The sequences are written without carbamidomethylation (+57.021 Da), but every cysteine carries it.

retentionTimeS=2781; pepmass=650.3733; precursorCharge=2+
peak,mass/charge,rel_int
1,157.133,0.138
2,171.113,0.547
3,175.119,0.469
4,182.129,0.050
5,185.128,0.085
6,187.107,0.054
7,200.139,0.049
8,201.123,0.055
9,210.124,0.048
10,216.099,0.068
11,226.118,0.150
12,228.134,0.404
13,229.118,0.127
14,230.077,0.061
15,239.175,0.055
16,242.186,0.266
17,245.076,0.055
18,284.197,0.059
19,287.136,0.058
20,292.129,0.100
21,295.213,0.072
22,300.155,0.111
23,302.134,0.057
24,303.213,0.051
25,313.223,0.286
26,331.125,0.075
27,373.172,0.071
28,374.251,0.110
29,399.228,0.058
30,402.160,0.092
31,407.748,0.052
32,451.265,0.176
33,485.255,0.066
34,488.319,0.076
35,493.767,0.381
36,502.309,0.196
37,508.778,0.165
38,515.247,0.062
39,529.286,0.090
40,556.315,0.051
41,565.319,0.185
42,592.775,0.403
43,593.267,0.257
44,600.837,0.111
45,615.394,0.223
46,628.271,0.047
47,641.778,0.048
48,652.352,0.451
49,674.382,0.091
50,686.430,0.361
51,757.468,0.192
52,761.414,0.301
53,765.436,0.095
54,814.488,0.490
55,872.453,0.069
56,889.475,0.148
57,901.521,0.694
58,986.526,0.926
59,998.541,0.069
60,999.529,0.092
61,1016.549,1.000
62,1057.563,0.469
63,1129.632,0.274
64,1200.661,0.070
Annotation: y1+ +R (175.12), y2+ +K (303.21), y3+ +A (374.25), y4+ +Q (502.31), y5+ +I (615.39), y6+ +A (686.43), y7+ +A (757.47), y8+ +G (814.49), y8++ (407.75), y9+ +S (901.52), y9++ (451.27), y10+ +D (1016.55), y10++ (508.78), y11+ +I (1129.63), y11++ (565.32), y12+ +A (1200.66), y12++ (600.84), b2+ +VA (171.11), b3+ +I (284.20), b4+ +D (399.23), y10-H2O+ (998.54), y10-NH3+ (999.53), y11-H2O++ (556.32), int AI-CO (157.13), int AI (185.13), int AK (200.14), int ID-CO (201.12), int SGA (216.10), int ID (229.12), int SGAA (287.14), int AID (300.16), int DSGA (331.13), int IDSG (373.17)
Top candidate: VAIDSGAAIQAKR
How sure: 0.99
PTMs: none
Molecular formula: C55H98N18O18
Calculated mass: 1298.7306 Da
Error: +1.1 ppm
Explained intensity: 53%
Bonds covered: 12 of 12
Source protein: DNA-directed RNA polymerase subunit beta (rpoB, Q5LMQ5)
Position in protein: 728-740
Taxon: Ruegeria pomeroyi
Precursor neutral mass: 1298.732 Da

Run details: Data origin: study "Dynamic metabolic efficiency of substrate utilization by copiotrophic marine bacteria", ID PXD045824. Species listed for the study: Alteromonas macleodii and Ruegeria pomeroyi DSS-3. Experimental condition: strain: DSS-3; material: cells; medium: glucose + acetate. Digested with trypsin. The instrument in this experiment was Orbitrap Fusion.